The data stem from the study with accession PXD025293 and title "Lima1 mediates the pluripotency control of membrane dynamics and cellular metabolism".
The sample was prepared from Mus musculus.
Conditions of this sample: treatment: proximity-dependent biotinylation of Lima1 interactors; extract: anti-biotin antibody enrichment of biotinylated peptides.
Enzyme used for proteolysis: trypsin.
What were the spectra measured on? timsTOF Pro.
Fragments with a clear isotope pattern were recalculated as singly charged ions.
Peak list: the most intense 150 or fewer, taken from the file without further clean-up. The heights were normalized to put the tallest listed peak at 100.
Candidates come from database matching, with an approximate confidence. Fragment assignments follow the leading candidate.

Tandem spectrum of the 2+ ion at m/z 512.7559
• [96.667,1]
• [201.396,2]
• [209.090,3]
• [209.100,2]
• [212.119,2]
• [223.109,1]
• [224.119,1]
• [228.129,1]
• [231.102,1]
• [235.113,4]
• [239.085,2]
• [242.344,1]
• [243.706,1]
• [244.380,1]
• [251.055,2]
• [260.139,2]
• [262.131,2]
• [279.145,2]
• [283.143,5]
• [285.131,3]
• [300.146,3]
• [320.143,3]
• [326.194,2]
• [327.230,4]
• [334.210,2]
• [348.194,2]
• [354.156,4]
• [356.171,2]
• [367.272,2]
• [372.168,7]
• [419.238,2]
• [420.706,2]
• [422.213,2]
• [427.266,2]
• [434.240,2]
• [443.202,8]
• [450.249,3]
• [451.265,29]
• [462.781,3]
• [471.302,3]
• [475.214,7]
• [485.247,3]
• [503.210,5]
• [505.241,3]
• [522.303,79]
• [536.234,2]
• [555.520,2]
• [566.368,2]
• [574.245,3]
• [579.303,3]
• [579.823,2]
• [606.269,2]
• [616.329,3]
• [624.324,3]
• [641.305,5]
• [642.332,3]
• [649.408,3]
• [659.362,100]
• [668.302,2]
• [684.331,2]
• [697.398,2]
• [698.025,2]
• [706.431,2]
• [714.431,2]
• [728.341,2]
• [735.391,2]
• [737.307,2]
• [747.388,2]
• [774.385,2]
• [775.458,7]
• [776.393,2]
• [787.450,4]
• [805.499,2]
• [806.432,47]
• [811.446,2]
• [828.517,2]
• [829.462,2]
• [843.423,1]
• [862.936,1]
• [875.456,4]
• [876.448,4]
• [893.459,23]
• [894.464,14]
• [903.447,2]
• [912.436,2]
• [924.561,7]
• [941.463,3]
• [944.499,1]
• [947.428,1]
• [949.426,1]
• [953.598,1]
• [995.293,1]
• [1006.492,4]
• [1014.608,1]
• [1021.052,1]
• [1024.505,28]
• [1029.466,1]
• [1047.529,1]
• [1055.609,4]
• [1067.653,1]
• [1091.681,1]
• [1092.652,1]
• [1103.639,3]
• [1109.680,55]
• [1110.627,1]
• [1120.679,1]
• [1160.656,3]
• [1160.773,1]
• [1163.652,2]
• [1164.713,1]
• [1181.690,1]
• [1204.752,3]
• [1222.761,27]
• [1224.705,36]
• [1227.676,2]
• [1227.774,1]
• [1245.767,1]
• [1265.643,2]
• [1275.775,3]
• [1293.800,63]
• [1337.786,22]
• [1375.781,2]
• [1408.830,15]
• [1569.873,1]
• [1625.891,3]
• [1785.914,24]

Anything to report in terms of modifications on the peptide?
Modifications to report: none.

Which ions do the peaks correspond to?
* 451.265 = y3 +YIR
* 522.303 = y4 +A
* 659.362 = y5 +H
* 806.432 = y6 +F
* 893.459 = y7 +S
* 503.210 = b4
* 574.245 = b5 +A
* 737.307 = b6 +Y
* 434.240 = y3-NH3
* 642.332 = y5-NH3
* 875.456 = y7-H2O
* 475.214 = a4
* 1024.505 = prec
* 348.194 = internal AYI
* 354.156 = internal SFH-H2O
* 356.171 = internal FHA
* 372.168 = internal SFH
* 443.202 = internal SFHA
* 485.247 = internal HAYI
* 894.464 = y7 iso1

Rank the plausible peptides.
MSFHAYIR
Confidence: confident, 99%

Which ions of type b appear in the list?
b4, b5 and b6.

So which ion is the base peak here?
That's y5 at m/z 659.362, in other words the last 5 residues (HAYIR), charge 1+.